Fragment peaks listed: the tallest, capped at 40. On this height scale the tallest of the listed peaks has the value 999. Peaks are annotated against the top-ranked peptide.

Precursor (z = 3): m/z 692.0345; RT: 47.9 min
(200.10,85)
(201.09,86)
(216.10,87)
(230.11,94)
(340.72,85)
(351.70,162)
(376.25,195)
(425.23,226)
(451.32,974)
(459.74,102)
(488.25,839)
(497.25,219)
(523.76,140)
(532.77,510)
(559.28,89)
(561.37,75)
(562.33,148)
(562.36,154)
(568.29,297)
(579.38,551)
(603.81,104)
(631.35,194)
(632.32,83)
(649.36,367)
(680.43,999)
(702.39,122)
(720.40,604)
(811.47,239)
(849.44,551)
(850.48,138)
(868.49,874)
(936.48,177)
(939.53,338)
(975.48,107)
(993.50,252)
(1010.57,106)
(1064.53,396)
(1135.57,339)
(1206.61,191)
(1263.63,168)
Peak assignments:
mz,ion
451.32,y(1)
579.38,y(2)
680.43,y(3)
340.72,y(3)^2+
811.47,y(4)
868.49,y(5)
939.53,y(6)
1010.57,y(7)
376.25,b(1)
562.33,b(2)
649.36,b(3)
720.40,b(4)
849.44,b(5)
936.48,b(6)
993.50,b(7)
1064.53,b(8)
1135.57,b(9)
1206.61,b(10)
1263.63,b(11)
561.37,y(2)-18
562.36,y(2)-17
850.48,y(5)-18
631.35,b(3)-18
702.39,b(4)-18
975.48,b(7)-18
200.10,internal GAA
201.09,internal AE
216.10,internal SGA
230.11,internal TQ
Rank 1: [TMTpro]-AWSAESGAAAGMTQK[TMTpro] (confident)
Mods: a TMTpro tag on the N-terminus and a TMTpro tag on K15 | Chemical formula: C77[13C]14H146N20[15N]4O28S | Monoisotopic mass: 2073.0810 Da | Error: +0.3 ppm | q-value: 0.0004 | Protein's organism: Mus musculus | Termini: one end was not made by the enzyme

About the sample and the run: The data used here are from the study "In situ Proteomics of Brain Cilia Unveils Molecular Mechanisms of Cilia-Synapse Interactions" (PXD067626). The sample was sourced from Mus musculus. The sample: extract: streptavidin-enriched biotinylated proteins; fraction: fraction 8. Digestion of the proteins employed trypsin. Fragmentation = HCD.